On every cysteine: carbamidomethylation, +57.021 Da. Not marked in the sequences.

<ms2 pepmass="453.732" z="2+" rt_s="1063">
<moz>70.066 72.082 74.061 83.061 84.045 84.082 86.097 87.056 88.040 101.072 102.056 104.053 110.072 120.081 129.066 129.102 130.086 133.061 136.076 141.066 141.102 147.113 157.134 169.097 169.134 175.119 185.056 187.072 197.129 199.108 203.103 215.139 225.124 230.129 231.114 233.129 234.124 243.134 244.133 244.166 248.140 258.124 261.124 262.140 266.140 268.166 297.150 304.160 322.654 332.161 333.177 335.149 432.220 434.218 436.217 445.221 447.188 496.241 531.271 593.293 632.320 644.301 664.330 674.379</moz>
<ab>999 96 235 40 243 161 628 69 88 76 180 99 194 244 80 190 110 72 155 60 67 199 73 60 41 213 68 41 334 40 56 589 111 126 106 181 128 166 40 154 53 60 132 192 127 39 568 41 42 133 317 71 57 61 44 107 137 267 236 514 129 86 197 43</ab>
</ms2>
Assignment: ELAPYADK (confidence 99%)
Theoretical neutral mass: 905.4494 Da; Share of listed intensity explained: 64%; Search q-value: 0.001; Residues whose order the peaks leave open: E1-L2
Peaks accounted for: imm. P (70.066), imm. E-18 (84.045), imm. K-17 (84.082), imm. L/I (86.097), imm. D (88.040), a1 (102.056), y1-18 (129.102), y1-17 (130.086), imm. Y (136.076), internal AP-28 (141.102), y1 (147.113), internal AP (169.097), internal AD (187.072), a2 (215.139), b2-18 (225.124), internal PY-28 (233.129), b2 (243.134), internal PY (261.124), y2 (262.140), y5^2 (297.150), internal APY (332.161), y3 (333.177), prec-17^2 (445.221), internal PYAD (447.188), y4 (496.241), y5 (593.293), y6 (664.330)

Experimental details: Protease for the digest: trypsin. MS/MS fragmentation: HCD.